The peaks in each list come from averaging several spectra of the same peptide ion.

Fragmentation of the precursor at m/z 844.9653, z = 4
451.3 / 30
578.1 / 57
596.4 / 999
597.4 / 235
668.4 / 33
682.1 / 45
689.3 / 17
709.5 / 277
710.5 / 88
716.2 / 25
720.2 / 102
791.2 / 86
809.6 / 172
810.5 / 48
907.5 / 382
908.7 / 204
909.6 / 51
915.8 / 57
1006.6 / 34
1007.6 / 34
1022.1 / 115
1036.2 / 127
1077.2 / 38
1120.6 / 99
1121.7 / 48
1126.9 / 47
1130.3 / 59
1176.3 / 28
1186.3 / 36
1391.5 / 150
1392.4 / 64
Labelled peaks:
596.4 y6
597.4 y6 13C
668.4 b3
709.5 y7
710.5 y7 13C
907.5 y9
908.7 y9 13C
1006.6 y10
1022.1 b13 2+
1120.6 y11
1121.7 y11 13C
1186.3 b16 2+
1391.5 b20 2+
Candidate peptides:
- (+304.21)-DFTGPSELADC(+57.02)LK(+304.21)DVNVVVIPAGVPR	90%
Modifications: an iTRAQ 8-plex tag on the N-terminus, carbamidomethylation on C11 and an iTRAQ 8-plex tag on K13
Calculated monoisotopic mass: 3375.8322 Da
Intensity explained: 71%
Taxon: Arabidopsis thaliana
Stretches of unproven order: D1-T3, G4-K13, D14-V15, P21-R26

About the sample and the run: Organism: Arabidopsis thaliana. Fragmentation | CID. Fragment tolerance: 0.5 m/z.